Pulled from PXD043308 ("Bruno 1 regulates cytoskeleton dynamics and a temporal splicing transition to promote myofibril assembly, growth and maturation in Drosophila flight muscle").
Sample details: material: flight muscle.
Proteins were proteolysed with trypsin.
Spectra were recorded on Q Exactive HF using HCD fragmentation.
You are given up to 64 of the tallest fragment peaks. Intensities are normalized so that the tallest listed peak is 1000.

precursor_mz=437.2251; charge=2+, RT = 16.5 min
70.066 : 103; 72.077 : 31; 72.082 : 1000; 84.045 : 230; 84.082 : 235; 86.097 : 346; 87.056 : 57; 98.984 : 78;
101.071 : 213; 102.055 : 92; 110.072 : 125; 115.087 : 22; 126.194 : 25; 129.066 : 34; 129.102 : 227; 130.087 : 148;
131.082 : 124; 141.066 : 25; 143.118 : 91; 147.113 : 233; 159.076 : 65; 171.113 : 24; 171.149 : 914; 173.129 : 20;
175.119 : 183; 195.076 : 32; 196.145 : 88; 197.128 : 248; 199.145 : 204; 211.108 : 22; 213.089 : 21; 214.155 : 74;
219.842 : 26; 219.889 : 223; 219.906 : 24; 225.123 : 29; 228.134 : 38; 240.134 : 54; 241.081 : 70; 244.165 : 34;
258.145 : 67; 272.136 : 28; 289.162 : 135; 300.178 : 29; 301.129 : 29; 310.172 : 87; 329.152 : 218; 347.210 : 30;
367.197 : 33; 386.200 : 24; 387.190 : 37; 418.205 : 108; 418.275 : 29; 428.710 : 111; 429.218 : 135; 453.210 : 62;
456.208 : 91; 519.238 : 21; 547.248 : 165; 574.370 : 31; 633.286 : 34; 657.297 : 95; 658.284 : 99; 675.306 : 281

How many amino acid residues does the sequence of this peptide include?
It contains 7 residues.

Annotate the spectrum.
175.119 [y1 +R], 289.162 [y2 +N], 418.205 [y3 +E], 547.248 [y4 +E], 675.306 [y5 +Q], 199.145 [b2 +VV], 272.136 [y2-NH3], 657.297 [y5-H2O], 658.284 [y5-NH3], 329.152 [y5-H2O++], 171.149 [a2], 428.710 [precursor-NH3++], 228.134 [internal VQ], 72.082 [Imm-V], 84.045 [Imm-E-H2O], 87.056 [Imm-N], 101.071 [Imm-Q], 102.055 [Imm-E]

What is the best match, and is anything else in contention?
* VVQEENR (0.99)